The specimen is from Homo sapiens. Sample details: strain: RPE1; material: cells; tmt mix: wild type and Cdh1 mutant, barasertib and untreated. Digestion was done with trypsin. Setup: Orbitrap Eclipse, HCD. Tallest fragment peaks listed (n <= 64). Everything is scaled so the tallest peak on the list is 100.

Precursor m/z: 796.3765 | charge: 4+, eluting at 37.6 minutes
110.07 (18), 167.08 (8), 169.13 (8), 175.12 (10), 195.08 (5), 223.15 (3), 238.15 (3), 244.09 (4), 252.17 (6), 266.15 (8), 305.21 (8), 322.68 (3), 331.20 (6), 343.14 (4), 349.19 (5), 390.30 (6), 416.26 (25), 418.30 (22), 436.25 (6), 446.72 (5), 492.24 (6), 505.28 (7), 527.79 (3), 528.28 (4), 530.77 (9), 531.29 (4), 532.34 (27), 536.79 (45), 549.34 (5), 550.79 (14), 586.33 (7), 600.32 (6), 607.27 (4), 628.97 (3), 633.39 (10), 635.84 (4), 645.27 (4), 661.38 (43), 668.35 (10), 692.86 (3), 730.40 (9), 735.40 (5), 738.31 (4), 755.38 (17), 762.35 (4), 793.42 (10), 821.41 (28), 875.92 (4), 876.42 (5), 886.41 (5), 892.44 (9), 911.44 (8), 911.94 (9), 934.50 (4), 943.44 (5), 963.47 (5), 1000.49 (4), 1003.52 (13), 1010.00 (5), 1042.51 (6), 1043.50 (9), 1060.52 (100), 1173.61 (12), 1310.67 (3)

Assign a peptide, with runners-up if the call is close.
  (tmtpro)-LNEC(cam)IS(ph)PVANEM(ox)NHLPAHSHDLQR 99%

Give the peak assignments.
175.12 -> y1, 416.26 -> y3, 531.29 -> y4, 266.15 -> y4 2+, 668.35 -> y5, 755.38 -> y6, 892.44 -> y7, 446.72 -> y7 2+, 963.47 -> y8, 1060.52 -> y9, 530.77 -> y9 2+, 1173.61 -> y10, 1310.67 -> y11, 943.44 -> y16 2+, 418.30 -> b1, 532.34 -> b2, 661.38 -> b3, 821.41 -> b4, 934.50 -> b5, 1042.51 -> y9-H2O, 1043.50 -> y9-NH3, 911.44 -> y16-CH4SO 2+, 1003.52 -> b6-H3PO4, 390.30 -> a1, 633.39 -> a3, 793.42 -> a4, 244.09 -> internal NE, 645.27 -> internal PAHSHD, 110.07 -> immonium H, 305.21 -> cleaved tag, 911.94 -> y16-CH4SO 2+ isotope

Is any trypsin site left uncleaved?
Missed cleavages: none.

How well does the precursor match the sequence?
We calculate m/z 796.3763, so the error is +0.3 ppm.

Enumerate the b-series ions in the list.
b1, b2, b3, b4 and b5.

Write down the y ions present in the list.
y1, y3, y4, y5, y6, y7, y8, y9, y10, y11 and y16.